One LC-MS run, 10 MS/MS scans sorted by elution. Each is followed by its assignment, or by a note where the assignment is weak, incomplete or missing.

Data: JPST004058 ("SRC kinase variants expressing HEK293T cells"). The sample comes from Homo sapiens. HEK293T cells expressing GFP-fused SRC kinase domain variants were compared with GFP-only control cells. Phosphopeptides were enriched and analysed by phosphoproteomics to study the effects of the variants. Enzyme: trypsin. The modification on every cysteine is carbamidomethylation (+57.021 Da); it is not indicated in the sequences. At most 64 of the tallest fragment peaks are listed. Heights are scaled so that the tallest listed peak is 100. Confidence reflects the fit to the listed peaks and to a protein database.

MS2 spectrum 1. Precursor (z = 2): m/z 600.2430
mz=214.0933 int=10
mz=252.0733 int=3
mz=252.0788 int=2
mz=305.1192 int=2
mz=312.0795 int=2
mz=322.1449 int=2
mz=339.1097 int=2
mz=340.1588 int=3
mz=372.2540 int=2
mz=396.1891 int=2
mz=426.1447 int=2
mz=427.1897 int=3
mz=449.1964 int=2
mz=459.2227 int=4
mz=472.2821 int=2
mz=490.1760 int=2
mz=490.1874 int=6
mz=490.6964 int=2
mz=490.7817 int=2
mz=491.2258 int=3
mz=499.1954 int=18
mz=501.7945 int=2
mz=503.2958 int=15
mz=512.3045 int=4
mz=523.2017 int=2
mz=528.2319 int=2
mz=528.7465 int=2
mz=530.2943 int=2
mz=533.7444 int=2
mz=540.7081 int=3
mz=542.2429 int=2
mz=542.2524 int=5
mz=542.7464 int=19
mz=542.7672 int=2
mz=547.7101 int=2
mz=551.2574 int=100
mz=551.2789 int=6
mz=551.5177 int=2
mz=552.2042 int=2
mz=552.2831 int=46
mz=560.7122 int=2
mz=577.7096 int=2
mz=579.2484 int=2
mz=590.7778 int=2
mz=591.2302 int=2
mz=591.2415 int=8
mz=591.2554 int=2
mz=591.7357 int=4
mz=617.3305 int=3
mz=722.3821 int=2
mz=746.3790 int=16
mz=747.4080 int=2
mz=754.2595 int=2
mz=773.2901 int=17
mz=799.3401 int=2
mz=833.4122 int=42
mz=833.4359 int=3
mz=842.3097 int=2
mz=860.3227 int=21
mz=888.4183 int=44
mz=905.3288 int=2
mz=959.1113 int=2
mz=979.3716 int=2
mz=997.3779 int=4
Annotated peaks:
mz,ion
322.1449,b3-H2O
340.1588,b3
427.1897,b4
490.1874,y7-H2O(2+)
499.1954,y7(2+)
540.7081,y8-H2O(2+)
551.2574,precursor-H3PO4(2+)
591.2302,precursor-H2O(2+)
591.7357,precursor-NH3(2+)
773.2901,y5
842.3097,y6-H2O
860.3227,y6
979.3716,y7-H2O
997.3779,y7
Leading candidate: TTHSPY[Phospho]EER
Confidence: highly likely, 90%
Alternative assignments: none found

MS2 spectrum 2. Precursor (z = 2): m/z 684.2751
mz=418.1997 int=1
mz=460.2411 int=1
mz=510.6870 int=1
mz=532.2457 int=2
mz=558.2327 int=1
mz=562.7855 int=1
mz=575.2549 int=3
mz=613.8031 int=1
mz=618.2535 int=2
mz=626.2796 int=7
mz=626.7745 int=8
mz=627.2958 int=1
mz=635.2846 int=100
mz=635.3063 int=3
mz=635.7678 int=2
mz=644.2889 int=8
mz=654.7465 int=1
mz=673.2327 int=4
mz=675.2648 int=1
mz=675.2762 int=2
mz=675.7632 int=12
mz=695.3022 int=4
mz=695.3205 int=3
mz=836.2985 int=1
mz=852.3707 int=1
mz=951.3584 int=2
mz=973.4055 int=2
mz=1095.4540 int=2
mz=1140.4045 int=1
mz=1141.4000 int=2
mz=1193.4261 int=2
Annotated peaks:
mz,ion
418.1997,y3
532.2457,y4
575.2549,b5-H3PO4
635.2846,precursor-H3PO4(2+)
673.2327,b5
675.2648,precursor-H2O(2+)
675.7632,precursor-NH3(2+)
695.3022,y5
836.2985,b6
852.3707,b7-H3PO4
973.4055,y7
1095.4540,b9-H3PO4
1140.4045,y8
1193.4261,b9
Leading candidate: RAS[Phospho]YDYNQDR
Confidence: almost certain, 99%
Alternative assignments: none found

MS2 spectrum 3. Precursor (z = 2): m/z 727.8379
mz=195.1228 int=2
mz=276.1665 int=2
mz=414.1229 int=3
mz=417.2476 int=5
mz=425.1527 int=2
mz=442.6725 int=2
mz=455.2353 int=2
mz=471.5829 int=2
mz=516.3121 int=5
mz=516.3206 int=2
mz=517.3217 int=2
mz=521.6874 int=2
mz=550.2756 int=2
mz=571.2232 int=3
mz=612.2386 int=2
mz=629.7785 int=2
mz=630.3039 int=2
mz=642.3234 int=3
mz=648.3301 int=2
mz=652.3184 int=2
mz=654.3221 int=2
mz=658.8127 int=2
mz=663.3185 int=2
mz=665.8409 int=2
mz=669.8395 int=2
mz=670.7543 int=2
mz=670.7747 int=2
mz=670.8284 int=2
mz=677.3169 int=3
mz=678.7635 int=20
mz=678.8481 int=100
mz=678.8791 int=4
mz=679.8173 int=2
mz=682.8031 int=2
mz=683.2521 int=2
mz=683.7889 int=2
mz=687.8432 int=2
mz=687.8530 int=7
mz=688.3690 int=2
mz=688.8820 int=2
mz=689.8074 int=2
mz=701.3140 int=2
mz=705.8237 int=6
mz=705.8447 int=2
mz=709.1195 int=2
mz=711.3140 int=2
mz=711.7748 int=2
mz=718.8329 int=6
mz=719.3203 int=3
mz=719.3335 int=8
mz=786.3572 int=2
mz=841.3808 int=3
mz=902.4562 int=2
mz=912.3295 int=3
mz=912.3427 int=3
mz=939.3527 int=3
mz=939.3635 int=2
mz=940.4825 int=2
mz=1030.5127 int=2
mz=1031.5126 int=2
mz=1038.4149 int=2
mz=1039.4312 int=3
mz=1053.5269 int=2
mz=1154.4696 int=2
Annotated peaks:
mz,ion
417.2476,y3
425.1527,b3
455.2353,b4-H3PO4
516.3121,y4
550.2756,y9-H3PO4(2+)
678.8481,precursor-H3PO4(2+)
718.8329,precursor-H2O(2+)
719.3203,precursor-NH3(2+)
719.3335,precursor-H2O(2+)+i
841.3808,b7-H3PO4
902.4562,y7
939.3527,b7
1030.5127,y8
1031.5126,y8+i
1038.4149,b8
1053.5269,b9-H3PO4
Leading candidate: TRS[Phospho]QEQEVLER
Confidence: more likely than not, 75%
Alternative assignments: T[Phospho]RSQEQEVLER (less likely, 25%)
The site of the modification is ambiguous.

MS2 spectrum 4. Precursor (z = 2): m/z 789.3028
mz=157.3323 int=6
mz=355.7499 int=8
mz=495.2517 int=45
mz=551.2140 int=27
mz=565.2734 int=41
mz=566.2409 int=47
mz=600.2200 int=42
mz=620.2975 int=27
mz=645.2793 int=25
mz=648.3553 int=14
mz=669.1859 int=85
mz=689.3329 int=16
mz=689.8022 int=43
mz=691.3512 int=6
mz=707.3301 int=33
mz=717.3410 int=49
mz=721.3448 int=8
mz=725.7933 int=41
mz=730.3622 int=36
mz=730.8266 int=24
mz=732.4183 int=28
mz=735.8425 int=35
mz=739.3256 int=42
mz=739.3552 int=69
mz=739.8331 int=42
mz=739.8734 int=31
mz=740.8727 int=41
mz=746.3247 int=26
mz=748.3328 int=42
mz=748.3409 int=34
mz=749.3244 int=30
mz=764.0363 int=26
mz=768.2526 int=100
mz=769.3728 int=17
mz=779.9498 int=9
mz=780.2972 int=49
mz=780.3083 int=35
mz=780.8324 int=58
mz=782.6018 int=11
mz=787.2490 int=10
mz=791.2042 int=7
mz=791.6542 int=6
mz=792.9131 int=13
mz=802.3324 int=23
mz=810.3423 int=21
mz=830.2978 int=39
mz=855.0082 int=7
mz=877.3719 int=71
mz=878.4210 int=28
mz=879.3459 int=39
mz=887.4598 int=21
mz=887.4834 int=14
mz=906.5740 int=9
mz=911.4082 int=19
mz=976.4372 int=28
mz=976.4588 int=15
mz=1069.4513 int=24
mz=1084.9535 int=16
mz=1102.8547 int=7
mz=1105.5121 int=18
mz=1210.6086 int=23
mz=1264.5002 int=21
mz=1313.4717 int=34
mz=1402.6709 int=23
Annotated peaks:
mz,ion
669.1859,b5
768.2526,b6
780.2972,precursor-H2O(2+)
810.3423,y6
1069.4513,y8
Leading candidate: GAHY[Phospho]CVPCYENK
Confidence: highly likely, 85%
Alternative assignments: none found

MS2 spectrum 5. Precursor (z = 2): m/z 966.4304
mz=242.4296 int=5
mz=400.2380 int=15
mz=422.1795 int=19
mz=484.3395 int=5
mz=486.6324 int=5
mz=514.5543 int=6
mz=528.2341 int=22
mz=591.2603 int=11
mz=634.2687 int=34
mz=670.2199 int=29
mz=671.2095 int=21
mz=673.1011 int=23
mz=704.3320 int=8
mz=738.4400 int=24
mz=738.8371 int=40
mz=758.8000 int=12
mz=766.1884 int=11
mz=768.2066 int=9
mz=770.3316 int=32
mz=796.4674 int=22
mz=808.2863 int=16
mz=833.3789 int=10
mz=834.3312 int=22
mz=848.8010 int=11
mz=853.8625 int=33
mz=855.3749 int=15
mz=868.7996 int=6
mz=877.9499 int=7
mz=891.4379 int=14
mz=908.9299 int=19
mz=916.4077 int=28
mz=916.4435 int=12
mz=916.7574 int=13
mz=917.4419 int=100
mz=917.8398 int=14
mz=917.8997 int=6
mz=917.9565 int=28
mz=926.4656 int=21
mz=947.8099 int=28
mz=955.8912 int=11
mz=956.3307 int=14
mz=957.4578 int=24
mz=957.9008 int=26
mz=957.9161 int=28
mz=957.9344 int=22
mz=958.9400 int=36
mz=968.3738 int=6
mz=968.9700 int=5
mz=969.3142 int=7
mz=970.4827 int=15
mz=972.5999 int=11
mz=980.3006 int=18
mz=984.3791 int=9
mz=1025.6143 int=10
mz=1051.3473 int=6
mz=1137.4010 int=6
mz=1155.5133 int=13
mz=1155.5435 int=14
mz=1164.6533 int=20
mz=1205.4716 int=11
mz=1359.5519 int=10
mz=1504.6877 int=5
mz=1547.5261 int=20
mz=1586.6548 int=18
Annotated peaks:
mz,ion
670.2199,b7-H3PO4
768.2066,b7
796.4674,y8
917.4419,precursor-H3PO4(2+)
957.9161,precursor-NH3(2+)
1164.6533,y11
1586.6548,b14
Leading candidate: AGTGY[Phospho]AS[Phospho]PDRTHVLAAGK
Confidence: about even, 50%
Alternative assignments: AGT[Phospho]GY[Phospho]ASPDRTHVLAAGK (less likely, 5%)
The site of the modification is ambiguous.

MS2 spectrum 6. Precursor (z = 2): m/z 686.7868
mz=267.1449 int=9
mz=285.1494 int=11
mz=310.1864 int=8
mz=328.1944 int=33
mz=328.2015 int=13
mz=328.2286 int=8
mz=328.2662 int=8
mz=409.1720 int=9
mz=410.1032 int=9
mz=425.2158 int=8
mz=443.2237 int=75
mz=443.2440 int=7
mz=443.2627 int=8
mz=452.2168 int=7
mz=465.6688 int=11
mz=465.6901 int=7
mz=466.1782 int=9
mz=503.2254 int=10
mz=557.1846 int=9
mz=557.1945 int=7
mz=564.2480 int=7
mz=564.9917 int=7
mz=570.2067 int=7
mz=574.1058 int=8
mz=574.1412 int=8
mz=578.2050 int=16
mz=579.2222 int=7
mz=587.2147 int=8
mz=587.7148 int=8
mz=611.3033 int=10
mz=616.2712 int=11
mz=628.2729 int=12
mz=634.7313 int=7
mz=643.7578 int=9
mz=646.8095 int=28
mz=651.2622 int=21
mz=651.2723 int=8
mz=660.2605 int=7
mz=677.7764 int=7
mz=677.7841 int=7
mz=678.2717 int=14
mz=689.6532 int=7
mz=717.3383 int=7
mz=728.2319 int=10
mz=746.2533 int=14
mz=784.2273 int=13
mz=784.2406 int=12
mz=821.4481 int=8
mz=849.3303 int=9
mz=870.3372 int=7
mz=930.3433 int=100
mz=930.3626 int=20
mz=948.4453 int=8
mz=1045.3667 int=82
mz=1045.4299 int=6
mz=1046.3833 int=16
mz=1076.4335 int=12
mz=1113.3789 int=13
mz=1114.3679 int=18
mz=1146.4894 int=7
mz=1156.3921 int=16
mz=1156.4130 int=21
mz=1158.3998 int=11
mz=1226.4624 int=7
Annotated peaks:
mz,ion
310.1864,b3-H2O
328.1944,b3
425.2158,b4-H2O
443.2237,b4
465.6688,y6(2+)
503.2254,y3
557.1846,b8(2+)
578.2050,y8-H2O(2+)
587.2147,y8(2+)
587.7148,y8(2+)+i
651.2622,y9(2+)
677.7764,precursor-H2O(2+)
678.2717,precursor-NH3(2+)
746.2533,y4
870.3372,b7
930.3433,y6
1045.3667,y7
1156.3921,y8-NH3
Leading candidate: AKQDPSY[Phospho]Y[Phospho]LK
Confidence: almost certain, 99%
Alternative assignments: none found

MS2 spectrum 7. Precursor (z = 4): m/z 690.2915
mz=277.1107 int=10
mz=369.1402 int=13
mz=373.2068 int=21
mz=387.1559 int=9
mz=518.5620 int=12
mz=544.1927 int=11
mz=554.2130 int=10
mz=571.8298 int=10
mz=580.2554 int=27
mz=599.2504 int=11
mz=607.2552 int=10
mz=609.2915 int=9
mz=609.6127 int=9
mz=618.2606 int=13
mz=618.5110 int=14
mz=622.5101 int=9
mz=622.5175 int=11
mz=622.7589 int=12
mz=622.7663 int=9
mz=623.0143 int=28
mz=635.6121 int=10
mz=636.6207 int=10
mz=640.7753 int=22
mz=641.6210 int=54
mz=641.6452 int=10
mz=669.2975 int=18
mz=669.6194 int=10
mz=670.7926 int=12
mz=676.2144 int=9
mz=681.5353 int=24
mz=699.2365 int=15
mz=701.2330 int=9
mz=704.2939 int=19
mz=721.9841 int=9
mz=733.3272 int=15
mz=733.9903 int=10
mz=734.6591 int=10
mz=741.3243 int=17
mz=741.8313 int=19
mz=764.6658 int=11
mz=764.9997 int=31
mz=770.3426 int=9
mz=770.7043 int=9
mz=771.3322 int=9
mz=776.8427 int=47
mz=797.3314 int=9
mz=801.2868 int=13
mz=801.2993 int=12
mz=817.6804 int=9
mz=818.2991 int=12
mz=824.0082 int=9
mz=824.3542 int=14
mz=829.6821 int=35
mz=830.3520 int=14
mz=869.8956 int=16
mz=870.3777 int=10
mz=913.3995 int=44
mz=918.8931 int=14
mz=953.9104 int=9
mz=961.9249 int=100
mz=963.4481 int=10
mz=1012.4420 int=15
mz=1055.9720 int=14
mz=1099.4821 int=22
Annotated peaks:
mz,ion
373.2068,y3
580.2554,y14(3+)
622.5101,y21(4+)
622.7589,y21(4+)+i
622.7663,y21(4+)+i
623.0143,y21(4+)+2i
641.6210,y16(3+)
733.3272,y19(3+)
741.3243,y12(2+)
741.8313,y12(2+)+i
776.8427,y13(2+)
818.2991,b8-H2O
829.6821,y21(3+)
913.3995,y15(2+)
961.9249,y16(2+)
1012.4420,y17(2+)
1055.9720,y18(2+)
1099.4821,y19(2+)
Leading candidate: EAACESSTPSWASDHNY[Phospho]NAVKPEK
Confidence: highly likely, 90%
Alternative assignments: none found

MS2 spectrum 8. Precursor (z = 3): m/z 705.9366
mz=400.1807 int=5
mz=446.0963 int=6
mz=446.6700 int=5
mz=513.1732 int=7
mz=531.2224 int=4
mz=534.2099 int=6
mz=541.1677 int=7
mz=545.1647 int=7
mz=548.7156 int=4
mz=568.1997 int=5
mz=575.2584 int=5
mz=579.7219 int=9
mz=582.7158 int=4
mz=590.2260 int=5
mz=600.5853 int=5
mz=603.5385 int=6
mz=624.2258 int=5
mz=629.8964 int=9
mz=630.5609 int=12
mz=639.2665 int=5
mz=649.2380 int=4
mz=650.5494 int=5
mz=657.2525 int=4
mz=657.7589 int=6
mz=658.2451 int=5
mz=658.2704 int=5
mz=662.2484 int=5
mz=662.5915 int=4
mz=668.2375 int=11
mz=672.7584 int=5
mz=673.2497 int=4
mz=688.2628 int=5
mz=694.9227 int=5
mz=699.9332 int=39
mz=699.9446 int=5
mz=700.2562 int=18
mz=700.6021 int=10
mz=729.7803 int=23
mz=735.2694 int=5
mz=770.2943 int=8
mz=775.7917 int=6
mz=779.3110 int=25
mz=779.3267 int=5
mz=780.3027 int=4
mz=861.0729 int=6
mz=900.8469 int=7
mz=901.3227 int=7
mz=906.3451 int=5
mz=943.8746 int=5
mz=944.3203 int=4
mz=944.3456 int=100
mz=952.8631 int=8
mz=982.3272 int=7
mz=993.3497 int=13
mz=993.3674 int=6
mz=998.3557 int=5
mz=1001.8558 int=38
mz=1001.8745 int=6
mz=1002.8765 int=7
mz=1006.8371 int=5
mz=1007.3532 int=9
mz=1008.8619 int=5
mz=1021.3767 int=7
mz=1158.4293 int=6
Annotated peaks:
mz,ion
400.1807,int(VNAD)
446.0963,int(DSY[Phospho])
541.1677,b4-H2O
545.1647,int(DSY[Phospho]V)
579.7219,y8(2+)
629.8964,y14(3+)
658.2451,b5
668.2375,y15(3+)
672.7584,y10(2+)
699.9332,precursor-H2O(3+)
700.2562,precursor-NH3(3+)
729.7803,y11(2+)
770.2943,y12-H2O(2+)
779.3110,y12(2+)
906.3451,y6
944.3456,y14(2+)
993.3497,y15-NH3(2+)
1001.8558,y15(2+)
1021.3767,y7
1158.4293,y8
Leading candidate: LDSY[Phospho]VNADHDLY[Phospho]CNTR
Confidence: almost certain, 98%
Alternative assignments: none found

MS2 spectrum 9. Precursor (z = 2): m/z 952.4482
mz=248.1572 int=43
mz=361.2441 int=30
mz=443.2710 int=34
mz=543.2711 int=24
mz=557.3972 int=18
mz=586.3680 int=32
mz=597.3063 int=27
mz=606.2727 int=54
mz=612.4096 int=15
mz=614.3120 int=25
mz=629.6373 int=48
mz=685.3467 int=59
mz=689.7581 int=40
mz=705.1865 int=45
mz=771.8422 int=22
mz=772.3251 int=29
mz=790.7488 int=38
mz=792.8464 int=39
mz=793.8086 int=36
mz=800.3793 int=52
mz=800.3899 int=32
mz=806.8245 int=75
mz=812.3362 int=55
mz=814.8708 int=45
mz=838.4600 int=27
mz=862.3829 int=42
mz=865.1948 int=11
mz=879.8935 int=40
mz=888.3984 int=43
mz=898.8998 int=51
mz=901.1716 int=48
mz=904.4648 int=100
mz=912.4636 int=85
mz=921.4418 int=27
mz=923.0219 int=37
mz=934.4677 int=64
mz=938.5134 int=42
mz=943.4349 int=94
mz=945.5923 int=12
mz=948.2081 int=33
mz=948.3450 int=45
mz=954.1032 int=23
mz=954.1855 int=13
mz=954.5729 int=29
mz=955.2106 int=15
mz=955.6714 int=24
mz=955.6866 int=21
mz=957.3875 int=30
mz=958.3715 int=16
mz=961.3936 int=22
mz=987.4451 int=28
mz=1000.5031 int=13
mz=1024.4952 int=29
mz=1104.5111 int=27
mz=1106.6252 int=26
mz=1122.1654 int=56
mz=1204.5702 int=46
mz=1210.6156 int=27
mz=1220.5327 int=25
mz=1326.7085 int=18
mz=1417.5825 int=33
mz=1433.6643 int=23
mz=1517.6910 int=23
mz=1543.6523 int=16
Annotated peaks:
mz,ion
248.1572,y2
361.2441,y3
614.3120,b5
685.3467,b6
772.3251,b12(2+)
800.3793,b7
814.8708,y13-H2O(2+)
879.8935,y14-NH3(2+)
888.3984,y14(2+)
943.4349,precursor-H2O(2+)
1104.5111,y8
1517.6910,y12
1543.6523,b12
Leading candidate: KEENLADWY[Phospho]SQVITK
Confidence: almost certain, 98%
Alternative assignments: none found

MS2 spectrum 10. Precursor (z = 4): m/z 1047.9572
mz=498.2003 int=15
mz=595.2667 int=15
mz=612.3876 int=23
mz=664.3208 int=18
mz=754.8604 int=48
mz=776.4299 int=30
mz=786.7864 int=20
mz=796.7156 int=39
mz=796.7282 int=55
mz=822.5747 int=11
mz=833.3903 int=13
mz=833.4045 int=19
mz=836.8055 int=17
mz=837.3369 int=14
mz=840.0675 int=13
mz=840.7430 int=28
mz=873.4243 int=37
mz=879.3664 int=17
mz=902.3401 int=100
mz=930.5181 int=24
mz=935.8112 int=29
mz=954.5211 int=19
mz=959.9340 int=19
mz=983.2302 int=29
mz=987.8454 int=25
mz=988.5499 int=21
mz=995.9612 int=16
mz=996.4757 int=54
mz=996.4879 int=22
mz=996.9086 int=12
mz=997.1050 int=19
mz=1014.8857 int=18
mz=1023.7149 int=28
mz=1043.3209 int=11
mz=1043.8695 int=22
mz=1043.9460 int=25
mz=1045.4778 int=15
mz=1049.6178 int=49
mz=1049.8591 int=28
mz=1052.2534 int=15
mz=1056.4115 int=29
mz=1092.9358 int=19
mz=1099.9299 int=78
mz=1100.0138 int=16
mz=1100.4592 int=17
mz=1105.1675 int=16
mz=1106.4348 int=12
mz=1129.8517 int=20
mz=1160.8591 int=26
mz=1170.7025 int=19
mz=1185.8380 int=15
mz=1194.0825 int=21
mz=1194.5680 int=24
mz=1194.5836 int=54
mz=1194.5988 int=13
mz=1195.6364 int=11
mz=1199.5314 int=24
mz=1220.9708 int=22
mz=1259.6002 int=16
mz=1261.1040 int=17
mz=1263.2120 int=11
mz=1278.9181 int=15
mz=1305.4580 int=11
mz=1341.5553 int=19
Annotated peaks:
mz,ion
664.3208,y19(3+)
786.7864,b15(2+)
833.3903,y16(2+)
840.0675,y24(3+)
995.9612,y19(2+)
1014.8857,b19(2+)
1045.4778,y30(3+)
1099.9299,b21(2+)
1194.0825,y23(2+)
1194.5836,y23(2+)+i
1259.6002,y24(2+)
1341.5553,b26(2+)
Leading candidate: HDSS[Phospho]APDPAPDSADEVMPEAVPEVASEPGLESASHPNVDR
Confidence: less likely, 35%
Alternative assignments: HDS[Phospho]SAPDPAPDSADEVMPEAVPEVASEPGLESASHPNVDR (less likely, 15%); HDSSAPDPAPDS[Phospho]ADEVMPEAVPEVASEPGLESASHPNVDR (less likely, 10%)
The site of the modification is ambiguous.